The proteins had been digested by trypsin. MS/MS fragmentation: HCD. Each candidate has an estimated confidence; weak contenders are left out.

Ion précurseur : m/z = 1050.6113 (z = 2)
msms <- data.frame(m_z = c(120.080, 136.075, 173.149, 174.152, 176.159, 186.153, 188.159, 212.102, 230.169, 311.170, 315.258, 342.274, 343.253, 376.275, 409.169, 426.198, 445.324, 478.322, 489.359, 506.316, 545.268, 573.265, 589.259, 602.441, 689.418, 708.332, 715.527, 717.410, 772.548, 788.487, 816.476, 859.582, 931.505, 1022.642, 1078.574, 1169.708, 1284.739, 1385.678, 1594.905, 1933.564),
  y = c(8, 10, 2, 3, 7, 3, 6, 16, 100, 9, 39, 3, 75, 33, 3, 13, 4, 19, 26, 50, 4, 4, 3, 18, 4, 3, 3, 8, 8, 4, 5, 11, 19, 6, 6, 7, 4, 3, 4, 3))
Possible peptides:
  (+229.16)-LYPNVDFYSGIILK(+229.16)	0.90
Precursor mass error: +0.4 ppm
Matched intensity: 92%
Backbone bonds with an ion: 12 of 13
Neutral mass: 2099.208 Da
Fragment matches: whole tag 230.169, b1+ 343.253, b2+ 506.316, a1+ 315.258, y1+ 376.275, y2+ 489.359, b6+ 931.505, a2+ 478.322, y3+ 602.441, int PN 212.102, int PNVD 426.198, y6+ 859.582, imm Y 136.075, int PNV 311.170, imm F 120.080, y5+ 772.548, b4+ 717.410, y8+ 1169.708, y7+ 1022.642, b7+ 1078.574, b5+ 816.476, y12+ 1594.905, a5+ 788.487, int PNVDF 573.265, a4+ 689.418, y9+ 1284.739, y4+ 715.527, b10+ 1385.678